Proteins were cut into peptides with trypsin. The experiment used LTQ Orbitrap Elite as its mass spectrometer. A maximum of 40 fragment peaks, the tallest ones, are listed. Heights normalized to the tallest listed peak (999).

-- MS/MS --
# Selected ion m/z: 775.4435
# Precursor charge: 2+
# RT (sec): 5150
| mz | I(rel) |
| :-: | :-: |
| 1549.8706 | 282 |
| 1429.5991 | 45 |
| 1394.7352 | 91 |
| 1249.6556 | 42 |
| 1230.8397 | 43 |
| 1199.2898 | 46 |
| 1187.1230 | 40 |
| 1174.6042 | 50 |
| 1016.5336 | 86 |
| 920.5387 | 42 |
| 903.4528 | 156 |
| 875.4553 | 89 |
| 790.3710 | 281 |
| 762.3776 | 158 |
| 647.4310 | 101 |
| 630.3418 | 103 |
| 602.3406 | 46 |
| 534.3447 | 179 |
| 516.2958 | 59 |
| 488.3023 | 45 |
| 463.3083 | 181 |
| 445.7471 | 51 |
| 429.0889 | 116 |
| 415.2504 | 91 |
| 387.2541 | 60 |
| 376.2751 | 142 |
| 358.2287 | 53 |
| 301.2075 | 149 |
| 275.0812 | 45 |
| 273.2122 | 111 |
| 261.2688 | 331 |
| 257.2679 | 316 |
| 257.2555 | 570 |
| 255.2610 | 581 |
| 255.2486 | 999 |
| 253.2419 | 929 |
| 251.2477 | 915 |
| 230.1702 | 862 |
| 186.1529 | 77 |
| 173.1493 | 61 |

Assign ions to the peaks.
tag ion 230.1702 | a1 273.2122 | b1 301.2075 | y1 376.2751 | a2 387.2541 | b2 415.2504 | y2 463.3083 | a3 488.3023 | b3 516.2958 | y3 534.3447 | b4 630.3418 | y4 647.4310 | a5 762.3776 | b5 790.3710 | a6 875.4553 | b6 903.4528 | y6 920.5387 | b7 1016.5336 | b9 1174.6042 | parent 1549.8706

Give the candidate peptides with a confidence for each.
* (tmt)-ANTNC(cam)LIASK(tmt)	near certain

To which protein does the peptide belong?
Malate dehydrogenase (A0A3Q2D570), residues 150 to 159 (shared; other genes: 1).